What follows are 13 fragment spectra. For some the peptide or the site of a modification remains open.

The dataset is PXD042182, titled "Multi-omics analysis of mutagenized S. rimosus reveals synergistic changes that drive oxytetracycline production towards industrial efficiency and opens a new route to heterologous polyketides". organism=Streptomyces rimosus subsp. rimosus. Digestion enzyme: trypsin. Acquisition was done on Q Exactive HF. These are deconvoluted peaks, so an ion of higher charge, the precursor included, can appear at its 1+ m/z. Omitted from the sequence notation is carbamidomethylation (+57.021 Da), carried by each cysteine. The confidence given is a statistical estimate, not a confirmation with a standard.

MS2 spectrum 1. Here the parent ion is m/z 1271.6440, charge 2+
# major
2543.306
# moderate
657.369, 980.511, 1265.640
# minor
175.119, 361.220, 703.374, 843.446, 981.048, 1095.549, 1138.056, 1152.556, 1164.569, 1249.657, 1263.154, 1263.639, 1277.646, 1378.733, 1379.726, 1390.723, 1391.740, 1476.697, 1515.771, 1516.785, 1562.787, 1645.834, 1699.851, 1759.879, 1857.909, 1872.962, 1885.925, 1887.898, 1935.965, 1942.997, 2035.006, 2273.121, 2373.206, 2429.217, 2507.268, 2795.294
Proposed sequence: LGVGSGEALNEHILGDHWPQASVR
Probability correct: 0.99
Calculated mass: 2541.2724 Da | Source protein: F420-dependent glucose-6-phosphate dehydrogenase (fgd4, A0ABY3YWL5)
Assignments: 175.119 (y_1), 361.220 (y_3), 657.369 (y_6), 843.446 (y_7), 980.511 (y_8), 1095.549 (y_9), 1152.556 (y_10), 1265.640 (y_11), 1378.733 (y_12), 1515.771 (y_13), 1942.997 (y_17), 2273.121 (y_21), 2429.217 (y_23), 1164.569 (b_12), 1277.646 (b_13), 1390.723 (b_14), 1562.787 (b_16), 1699.851 (b_17), 1885.925 (b_18), 1249.657 (a_13), 1516.785 (y_13 iso1)

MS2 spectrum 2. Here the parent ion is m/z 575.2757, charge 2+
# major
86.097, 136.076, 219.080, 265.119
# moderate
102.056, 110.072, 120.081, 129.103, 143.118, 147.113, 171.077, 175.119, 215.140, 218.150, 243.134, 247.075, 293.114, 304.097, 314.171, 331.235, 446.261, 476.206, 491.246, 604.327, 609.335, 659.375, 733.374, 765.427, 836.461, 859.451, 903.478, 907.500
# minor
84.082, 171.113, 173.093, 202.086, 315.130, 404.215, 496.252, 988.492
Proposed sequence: DMGIELSGEAK
Probability correct: 0.99
Calculated mass: 1148.5383 Da | Source protein: ATP-dependent Clp protease ATP-binding subunit ClpC1 (clpC4, A0ABY3Z1N9)
Assignments: 147.113 (y_1), 218.150 (y_2), 404.215 (y_4), 491.246 (y_5), 604.327 (y_6), 733.374 (y_7), 903.478 (y_9), 247.075 (b_2), 304.097 (b_3), 129.103 (y_1-H2O), 219.080 (a_2), 84.082 (K-NH3 immonium), 86.097 (L/I immonium), 102.056 (E immonium)

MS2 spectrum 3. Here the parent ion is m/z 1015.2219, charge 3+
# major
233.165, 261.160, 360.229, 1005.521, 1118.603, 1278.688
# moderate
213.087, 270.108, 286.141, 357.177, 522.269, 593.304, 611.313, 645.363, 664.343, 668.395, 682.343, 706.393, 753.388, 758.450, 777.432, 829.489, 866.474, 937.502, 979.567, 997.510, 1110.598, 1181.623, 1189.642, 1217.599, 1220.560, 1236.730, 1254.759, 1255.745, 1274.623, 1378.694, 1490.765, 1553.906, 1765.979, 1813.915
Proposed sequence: FIVLDGLAKPTVLEGPDPAMLLAAHAEIAA
Probability correct: 0.99
Calculated mass: 3042.6464 Da | Source protein: 3-dehydroquinate synthase (aroB1, A0ABY3ZCV8)
Assignments: 611.313 (y_6), 682.343 (y_7), 753.388 (y_8), 866.474 (y_9), 979.567 (y_10), 1110.598 (y_11), 1181.623 (y_12), 1278.688 (y_13), 1490.765 (y_15), 261.160 (b_2), 360.229 (b_3), 645.363 (b_6), 758.450 (b_7), 829.489 (b_8), 1254.759 (b_12), 1553.906 (b_15), 1765.979 (b_17), 593.304 (y_6-H2O), 664.343 (y_7-H2O), 1236.730 (b_12-H2O), 233.165 (a_2), 213.087 (int PD), 270.108 (int GPD), 286.141 (int LDG), 357.177 (int DGLA)

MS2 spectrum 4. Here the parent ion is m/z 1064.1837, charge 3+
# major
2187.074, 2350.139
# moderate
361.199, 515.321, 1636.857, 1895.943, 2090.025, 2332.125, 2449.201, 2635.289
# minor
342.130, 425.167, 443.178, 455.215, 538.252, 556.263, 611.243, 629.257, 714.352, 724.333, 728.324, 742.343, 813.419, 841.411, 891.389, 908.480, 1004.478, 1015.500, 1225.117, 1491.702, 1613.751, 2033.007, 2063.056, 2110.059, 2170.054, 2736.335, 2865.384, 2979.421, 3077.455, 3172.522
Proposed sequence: LPDETWVYPGHGSDTTLGAERPHLAEWR
Probability correct: 0.90
Calculated mass: 3189.5268 Da | Source protein: Metallo-hydrolase (SRIMR7_31315, A0ABY3Z8L9)
Assignments: 361.199 (y_2), 908.480 (y_7), 1636.857 (y_14), 1895.943 (y_17), 2033.007 (y_18), 2090.025 (y_19), 2187.074 (y_20), 2350.139 (y_21), 2449.201 (y_22), 1225.117 (y_22++), 2635.289 (y_23), 2736.335 (y_24), 2865.384 (y_25), 3077.455 (y_27), 455.215 (b_4), 556.263 (b_5), 742.343 (b_6), 841.411 (b_7), 1004.478 (b_8), 2170.054 (y_20-NH3), 2332.125 (y_21-H2O), 538.252 (b_5-H2O), 724.333 (b_6-H2O), 714.352 (a_6), 813.419 (a_7), 342.130 (int PDE), 443.178 (int PDET), 629.257 (int PDETW), 728.324 (int PDETWV)

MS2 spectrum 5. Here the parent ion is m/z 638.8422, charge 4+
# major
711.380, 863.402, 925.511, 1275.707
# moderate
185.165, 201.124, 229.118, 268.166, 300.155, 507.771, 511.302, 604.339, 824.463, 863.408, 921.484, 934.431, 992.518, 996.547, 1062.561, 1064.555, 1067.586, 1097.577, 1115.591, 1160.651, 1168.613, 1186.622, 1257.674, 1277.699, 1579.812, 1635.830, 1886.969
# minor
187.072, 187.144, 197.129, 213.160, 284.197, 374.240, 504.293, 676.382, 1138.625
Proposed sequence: IGEPVAVHLGPGADTAAATLAEHGAVK
Probability correct: 0.90
Calculated mass: 2551.3395 Da | Source protein: Acryloyl-CoA reductase electron transfer subunit beta (acrA, A0ABY3ZAH2)
Assignments: 374.240 (y_4), 511.302 (y_5), 711.380 (y_7), 824.463 (y_8), 925.511 (y_9), 996.547 (y_10), 1067.586 (y_11), 1138.625 (y_12), 1579.812 (y_17), 1886.969 (y_20), 300.155 (b_3), 921.484 (b_20++), 268.166 (int PVA), 504.293 (int PVAVH)

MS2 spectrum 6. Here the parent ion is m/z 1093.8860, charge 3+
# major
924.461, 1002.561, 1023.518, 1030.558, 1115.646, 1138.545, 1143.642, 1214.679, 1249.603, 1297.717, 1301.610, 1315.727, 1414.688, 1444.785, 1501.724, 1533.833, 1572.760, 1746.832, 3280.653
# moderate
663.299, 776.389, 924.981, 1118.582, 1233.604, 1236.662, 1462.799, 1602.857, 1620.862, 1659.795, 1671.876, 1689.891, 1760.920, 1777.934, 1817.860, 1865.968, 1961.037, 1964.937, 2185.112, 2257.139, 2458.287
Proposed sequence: AQRPGIGVGGHIATFASSASLYDVGFNHFFR
Probability correct: 0.90
Calculated mass: 3278.6374 Da | Source protein: Pyruvate dehydrogenase E1 component (aceE1, A0ABY3Z6V9)
Assignments: 1023.518 (y_8), 1138.545 (y_9), 1301.610 (y_10), 1414.688 (y_11), 1501.724 (y_12), 1572.760 (y_13), 1659.795 (y_14), 1746.832 (y_15), 1817.860 (y_16), 1964.937 (y_17), 1030.558 (b_11), 1143.642 (b_12), 1214.679 (b_13), 1315.727 (b_14), 1462.799 (b_15), 1533.833 (b_16), 1620.862 (b_17), 1865.968 (b_20), 2257.139 (b_23), 1297.717 (b_14-H2O), 1444.785 (b_15-H2O), 1602.857 (b_17-H2O), 1689.891 (b_18-H2O), 1760.920 (b_19-H2O), 924.981 (b_20-NH3++), 1961.037 (b_21-H2O), 1002.561 (a_11), 1115.646 (a_12)

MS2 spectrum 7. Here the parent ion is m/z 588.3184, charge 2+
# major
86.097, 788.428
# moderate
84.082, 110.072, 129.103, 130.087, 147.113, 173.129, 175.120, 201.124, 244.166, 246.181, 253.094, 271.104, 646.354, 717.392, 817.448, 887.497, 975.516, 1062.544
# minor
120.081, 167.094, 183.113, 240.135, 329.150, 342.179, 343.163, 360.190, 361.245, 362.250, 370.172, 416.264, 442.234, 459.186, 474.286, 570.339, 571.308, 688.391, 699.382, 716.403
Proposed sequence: LSGTTQNDIVK
Probability correct: 0.99
Calculated mass: 1174.6194 Da | Source protein: Methylmalonyl-CoA mutase (scpA1, A0ABY3YWQ3)
Assignments: 147.113 (y_1), 246.181 (y_2), 474.286 (y_4), 716.403 (y_6), 817.448 (y_7), 975.516 (y_9), 1062.544 (y_10), 201.124 (b_2), 129.103 (y_1-H2O), 130.087 (y_1-NH3), 571.308 (y_5-NH3), 183.113 (b_2-H2O), 240.135 (b_3-H2O), 442.234 (b_5-H2O), 173.129 (a_2), 343.163 (int NDI), 459.186 (int TQND), 84.082 (K-NH3 immonium), 86.097 (L/I immonium)

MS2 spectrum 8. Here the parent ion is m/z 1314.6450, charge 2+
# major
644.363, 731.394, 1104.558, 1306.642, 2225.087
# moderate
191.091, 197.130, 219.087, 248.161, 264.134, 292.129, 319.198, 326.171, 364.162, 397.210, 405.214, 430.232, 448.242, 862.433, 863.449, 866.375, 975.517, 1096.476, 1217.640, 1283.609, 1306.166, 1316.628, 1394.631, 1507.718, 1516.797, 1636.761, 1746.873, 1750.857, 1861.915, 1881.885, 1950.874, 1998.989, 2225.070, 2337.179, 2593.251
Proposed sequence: QYLPEHDTEGLQIEIMSPVEATK
Probability correct: 0.99
Calculated mass: 2627.2789 Da | Source protein: Isocitrate dehydrogenase [NADP] (icd2, A0ABY3ZAJ5)
Assignments: 248.161 (y_2), 319.198 (y_3), 448.242 (y_4), 644.363 (y_6), 731.394 (y_7), 862.433 (y_8), 975.517 (y_9), 1104.558 (y_10), 1217.640 (y_11), 2337.179 (y_21), 292.129 (b_2), 405.214 (b_3), 430.232 (y_4-H2O), 866.375 (b_7-NH3), 1394.631 (b_12-NH3), 1507.718 (b_13-NH3), 1636.761 (b_14-NH3), 264.134 (a_2), 197.130 (int PV), 326.171 (int PVE), 364.162 (int PEH), 397.210 (int PVEA)

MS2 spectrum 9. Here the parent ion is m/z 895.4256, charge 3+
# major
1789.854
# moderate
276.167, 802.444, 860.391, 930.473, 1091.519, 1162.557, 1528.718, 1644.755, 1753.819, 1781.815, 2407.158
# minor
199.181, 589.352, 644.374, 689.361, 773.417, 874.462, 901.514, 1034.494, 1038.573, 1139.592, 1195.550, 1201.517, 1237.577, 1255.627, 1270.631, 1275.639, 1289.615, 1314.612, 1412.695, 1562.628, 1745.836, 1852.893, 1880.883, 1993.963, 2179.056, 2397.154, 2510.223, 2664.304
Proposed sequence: GIDSGYVGTGQTCLLAGCTEGAIIDR
Probability correct: 0.90
Calculated mass: 2683.2582 Da | Source protein: DUF1611 domain-containing protein (SRIMR7_33125, A0ABY3Z9L2)
Assignments: 644.374 (y_6), 773.417 (y_7), 874.462 (y_8), 1034.494 (y_9), 1091.519 (y_10), 1162.557 (y_11), 1275.639 (y_12)

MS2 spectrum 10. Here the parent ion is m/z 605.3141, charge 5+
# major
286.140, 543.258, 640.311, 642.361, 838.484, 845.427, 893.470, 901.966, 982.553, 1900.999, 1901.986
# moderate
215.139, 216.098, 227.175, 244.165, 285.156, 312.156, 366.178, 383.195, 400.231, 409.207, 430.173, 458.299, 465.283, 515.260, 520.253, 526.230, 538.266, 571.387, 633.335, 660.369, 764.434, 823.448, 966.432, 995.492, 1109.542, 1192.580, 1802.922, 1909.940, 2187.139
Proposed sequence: WQDLPPVDAVVISHNHYDHLDLPTLK
Probability correct: 0.90
Calculated mass: 3021.5349 Da | Source protein: Metal-dependent hydrolase (SRIMR7_06975, A0ABY3YVN9)
Assignments: 458.299 (y_4), 571.387 (y_5), 845.427 (y_14++), 1802.922 (y_15), 901.966 (y_15++), 1901.986 (y_16), 2187.139 (y_19), 430.173 (b_3), 543.258 (b_4), 640.311 (b_5), 526.230 (b_4-NH3), 515.260 (a_4), 286.140 (int VDA), 312.156 (int PVD), 366.178 (int DHL), 383.195 (int PVDA), 409.207 (int PPVD)

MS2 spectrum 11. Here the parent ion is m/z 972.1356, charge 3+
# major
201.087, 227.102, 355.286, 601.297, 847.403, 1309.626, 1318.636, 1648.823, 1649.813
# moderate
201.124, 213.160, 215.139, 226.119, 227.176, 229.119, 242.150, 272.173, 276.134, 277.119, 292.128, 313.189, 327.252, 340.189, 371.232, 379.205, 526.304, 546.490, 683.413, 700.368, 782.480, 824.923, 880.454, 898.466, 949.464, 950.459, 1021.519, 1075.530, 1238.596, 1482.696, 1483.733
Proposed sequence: AGFETLVEAGYQPEIAYFECLHELK
Probability correct: 0.90
Calculated mass: 2913.3895 Da | Source protein: Ketol-acid reductoisomerase (NADP(+)) (ilvC, A0ABY3YYL1)
Assignments: 526.304 (y_4), 1075.530 (y_8), 1238.596 (y_9), 1309.626 (y_10), 1648.823 (y_13), 824.923 (y_13++), 276.134 (b_3), 847.403 (b_8), 371.232 (y_3-H2O), 601.297 (b_6-H2O), 700.368 (b_7-H2O), 292.128 (int AGY), 340.189 (int PEI), 1649.813 (y_13 iso1)

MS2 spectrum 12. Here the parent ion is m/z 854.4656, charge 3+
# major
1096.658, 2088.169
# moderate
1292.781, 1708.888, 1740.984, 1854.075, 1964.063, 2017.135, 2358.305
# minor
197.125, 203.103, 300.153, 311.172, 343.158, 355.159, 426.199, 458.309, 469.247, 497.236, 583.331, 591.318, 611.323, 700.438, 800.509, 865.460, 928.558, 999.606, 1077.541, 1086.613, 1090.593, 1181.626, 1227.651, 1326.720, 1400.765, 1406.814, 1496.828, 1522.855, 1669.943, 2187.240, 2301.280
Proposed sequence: AAAEVGVPEGAIGLVHGFEAGIELVR
Probability correct: 0.60
Assignments: 1090.593 (y_10), 1227.651 (y_11), 1326.720 (y_12), 1496.828 (y_14), 1964.063 (y_19)

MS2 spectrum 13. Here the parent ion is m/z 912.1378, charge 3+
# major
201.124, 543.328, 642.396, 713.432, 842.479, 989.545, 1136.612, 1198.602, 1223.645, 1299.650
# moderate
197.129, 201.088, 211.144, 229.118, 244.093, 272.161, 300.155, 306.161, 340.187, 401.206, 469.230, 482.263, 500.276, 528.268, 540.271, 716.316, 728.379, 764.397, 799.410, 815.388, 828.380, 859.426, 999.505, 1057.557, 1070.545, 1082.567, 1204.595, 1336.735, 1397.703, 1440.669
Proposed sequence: SIAEVLDMPIEEALSFFEAVPSIAR
Probability correct: 0.99
Calculated mass: 2733.3935 Da | Source protein: UvrABC system protein A (uvrA4, A0ABY3Z8P0)
Assignments: 543.328 (y_5), 642.396 (y_6), 713.432 (y_7), 842.479 (y_8), 989.545 (y_9), 1136.612 (y_10), 1223.645 (y_11), 1336.735 (y_12), 201.124 (b_2), 272.161 (b_3), 401.206 (b_4), 500.276 (b_5), 728.379 (b_7), 859.426 (b_8), 1198.602 (b_11), 482.263 (b_5-H2O), 197.129 (int VP), 201.088 (int AE), 211.144 (int PI), 229.118 (int EV), 300.155 (int AEV), 340.187 (int PIE), 469.230 (int PIEE), 540.271 (int PIEEA)